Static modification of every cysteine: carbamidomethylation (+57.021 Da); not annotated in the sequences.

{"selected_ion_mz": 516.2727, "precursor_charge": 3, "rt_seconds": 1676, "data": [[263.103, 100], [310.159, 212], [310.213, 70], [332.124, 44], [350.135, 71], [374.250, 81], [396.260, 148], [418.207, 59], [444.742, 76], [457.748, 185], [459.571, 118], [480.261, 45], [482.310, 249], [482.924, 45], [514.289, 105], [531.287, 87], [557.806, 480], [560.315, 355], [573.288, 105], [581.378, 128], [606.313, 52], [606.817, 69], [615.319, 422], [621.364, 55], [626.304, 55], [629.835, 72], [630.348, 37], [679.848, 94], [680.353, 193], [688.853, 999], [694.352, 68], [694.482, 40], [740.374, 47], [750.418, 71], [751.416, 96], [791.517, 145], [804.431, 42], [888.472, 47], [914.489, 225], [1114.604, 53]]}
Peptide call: GIFDSIK[Biotin]GEAKR
Confidence: 0.90
Formula: C68H111N19O20S
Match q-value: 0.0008
From protein: SPFH domain-containing protein (HNV28_27970, A0A4Y6CEV3)
Protein positions: 2-13
Neutral mass: 1545.796 Da
What each peak is:
263.103: FD internal
332.124: FDS-18 internal
350.135: FDS internal
374.250: y3
457.748: y6^2
459.571: y10^3
514.289: y7^2
557.806: y8^2
560.315: y5
606.313: y9-18^2
606.817: y9-18^2 iso1
615.319: y9^2
679.848: y10-18^2
688.853: y10^2
914.489: y6
1114.604: y8

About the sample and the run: In terms of species, the sample is from Myxococcus xanthus. Recorded for this sample: material: cells; treatment: biotin 100 µM and cephalexin 35 µg/ml; time: 4 h; medium: 1% CTT liquid medium; extract: streptavidin enrichment of biotinylated proteins, on-bead tryptic digest. The proteins were cleaved with trypsin. Acquired on Orbitrap Exploris 480 with HCD.